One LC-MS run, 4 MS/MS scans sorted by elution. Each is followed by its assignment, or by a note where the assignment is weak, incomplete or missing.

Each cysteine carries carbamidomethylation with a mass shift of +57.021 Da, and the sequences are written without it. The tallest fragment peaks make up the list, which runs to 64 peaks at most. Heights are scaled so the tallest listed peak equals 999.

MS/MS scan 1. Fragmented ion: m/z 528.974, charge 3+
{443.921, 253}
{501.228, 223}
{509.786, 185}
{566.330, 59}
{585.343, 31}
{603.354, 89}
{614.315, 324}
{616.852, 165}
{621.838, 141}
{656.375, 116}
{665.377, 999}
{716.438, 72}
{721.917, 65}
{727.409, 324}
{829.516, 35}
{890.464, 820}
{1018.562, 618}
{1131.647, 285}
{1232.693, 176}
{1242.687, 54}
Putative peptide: AAIPTIKYLIEN(-nh3)GAK
Assignment confidence: likely
Annotated peaks:
{443.921, 253} <y12+++>
{501.228, 223} <y5+>
{509.786, 185} <y9++>
{566.330, 59} <y10++>
{585.343, 31} <?>
{603.354, 89} <int. PTIKY>
{614.315, 324} <y6+>
{616.852, 165} <y11++>
{621.838, 141} <?>
{656.375, 116} <y12-H2O++>
{665.377, 999} <y12++>
{716.438, 72} <int. PTIKYL>
{721.917, 65} <y13++>
{727.409, 324} <y7+>
{829.516, 35} <?>
{890.464, 820} <y8+>
{1018.562, 618} <y9+>
{1131.647, 285} <y10+>
{1232.693, 176} <y11+>
{1242.687, 54} <?>

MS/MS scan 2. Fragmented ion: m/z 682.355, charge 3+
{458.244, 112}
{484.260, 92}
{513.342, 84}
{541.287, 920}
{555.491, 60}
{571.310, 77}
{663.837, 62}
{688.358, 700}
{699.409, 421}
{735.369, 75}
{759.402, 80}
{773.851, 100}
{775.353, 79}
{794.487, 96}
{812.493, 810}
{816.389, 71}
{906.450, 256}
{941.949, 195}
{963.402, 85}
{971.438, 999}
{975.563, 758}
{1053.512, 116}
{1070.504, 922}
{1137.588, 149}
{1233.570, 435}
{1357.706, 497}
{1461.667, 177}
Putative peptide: KLASLADLYVN(-nh3)DAFGTAHR
Assignment confidence: likely
Annotated peaks:
{458.244, 112} <?>
{484.260, 92} <y4+>
{513.342, 84} <b5+>
{541.287, 920} <y5+>
{555.491, 60} <?>
{571.310, 77} <?>
{663.837, 62} <?>
{688.358, 700} <y6+>
{699.409, 421} <b7+>
{735.369, 75} <?>
{759.402, 80} <y7+>
{773.851, 100} <?>
{775.353, 79} <?>
{794.487, 96} <b8-H2O+>
{812.493, 810} <b8+>
{816.389, 71} <?>
{906.450, 256} <?>
{941.949, 195} <?>
{963.402, 85} <?>
{971.438, 999} <y9+>
{975.563, 758} <b9+>
{1053.512, 116} <?>
{1070.504, 922} <y10+>
{1137.588, 149} <?>
{1233.570, 435} <y11+>
{1357.706, 497} <b13+>
{1461.667, 177} <y13+>

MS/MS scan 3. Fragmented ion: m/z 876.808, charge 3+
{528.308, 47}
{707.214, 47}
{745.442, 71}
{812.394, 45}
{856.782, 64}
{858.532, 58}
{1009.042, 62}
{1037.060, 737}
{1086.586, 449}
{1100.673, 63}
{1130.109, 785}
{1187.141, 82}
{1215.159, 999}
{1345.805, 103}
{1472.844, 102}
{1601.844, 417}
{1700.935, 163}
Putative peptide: AQGLSVGS(fo)SLVEEDKLELATELLAK
Assignment confidence: unlikely
Also possible: AQGLSVGSS(fo)LVEEDKLELATELLAK [unlikely]
Too few site-determining ions to place the modification firmly.
Annotated peaks for the first candidate:
{528.308, 47} <?>
{707.214, 47} <?>
{745.442, 71} <y7+>
{812.394, 45} <?>
{856.782, 64} <?>
{858.532, 58} <y8+>
{1009.042, 62} <?>
{1037.060, 737} <y19++>
{1086.586, 449} <y20++>
{1100.673, 63} <y10+>
{1130.109, 785} <y21++>
{1187.141, 82} <?>
{1215.159, 999} <y23++>
{1345.805, 103} <?>
{1472.844, 102} <y13+>
{1601.844, 417} <y14+>
{1700.935, 163} <y15+>

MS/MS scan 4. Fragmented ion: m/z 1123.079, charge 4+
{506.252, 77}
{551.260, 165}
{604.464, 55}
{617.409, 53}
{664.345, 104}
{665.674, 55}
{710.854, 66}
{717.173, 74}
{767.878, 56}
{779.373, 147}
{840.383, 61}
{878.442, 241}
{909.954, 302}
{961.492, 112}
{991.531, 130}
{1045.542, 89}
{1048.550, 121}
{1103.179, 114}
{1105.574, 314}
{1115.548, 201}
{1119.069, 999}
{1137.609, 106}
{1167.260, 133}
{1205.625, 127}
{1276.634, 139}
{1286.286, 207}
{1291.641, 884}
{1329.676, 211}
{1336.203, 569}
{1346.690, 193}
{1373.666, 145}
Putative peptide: LGEHNIDVLEGNEQFINAAK(me)IITHPNFNGNTLDNDIMLIK
Assignment confidence: unlikely
Also possible: LGEHNIDVLEGNE(me)QFINAAKIITHPNFNGNTLDNDIMLIK [unlikely]; LGEHNIDVLE(me)GNEQFINAAKIITHPNFNGNTLDNDIMLIK [unlikely]
Too few site-determining ions to place the modification firmly.
Annotated peaks for the first candidate:
{506.252, 77} <?>
{551.260, 165} <b5+>
{604.464, 55} <?>
{617.409, 53} <y5+>
{664.345, 104} <b6+>
{665.674, 55} <?>
{710.854, 66} <b13++>
{717.173, 74} <?>
{767.878, 56} <?>
{779.373, 147} <b7+>
{840.383, 61} <?>
{878.442, 241} <b8+>
{909.954, 302} <y16++>
{961.492, 112} <y8+>
{991.531, 130} <b9+>
{1045.542, 89} <?>
{1048.550, 121} <b28+++>
{1103.179, 114} <?>
{1105.574, 314} <b30+++>
{1115.548, 201} <?>
{1119.069, 999} <?>
{1137.609, 106} <?>
{1167.260, 133} <?>
{1205.625, 127} <?>
{1276.634, 139} <?>
{1286.286, 207} <?>
{1291.641, 884} <b12+>
{1329.676, 211} <y12-NH3+>
{1336.203, 569} <b24++>
{1346.690, 193} <y12+>
{1373.666, 145} <?>

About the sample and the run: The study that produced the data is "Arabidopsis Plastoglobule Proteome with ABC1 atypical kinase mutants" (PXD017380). The sample was taken from Arabidopsis thaliana. The study asks how loss of ABC1 atypical kinases changes the protein composition of chloroplast plastoglobules and thylakoids in Arabidopsis. Wild type and null mutants abc1k1, abc1k3 and abc1k6 were grown on soil, and plastoglobule and thylakoid proteins were separated on two gels (biological replicates). Each lane was cut into gel slices and analysed by label-free LC-MS/MS. Conditions of this sample: strain: Col-0; time: 2.5 weeks growth; medium: soil, 16 hour photoperiod. Enzyme used for proteolysis: trypsin. Instrument | Q Exactive.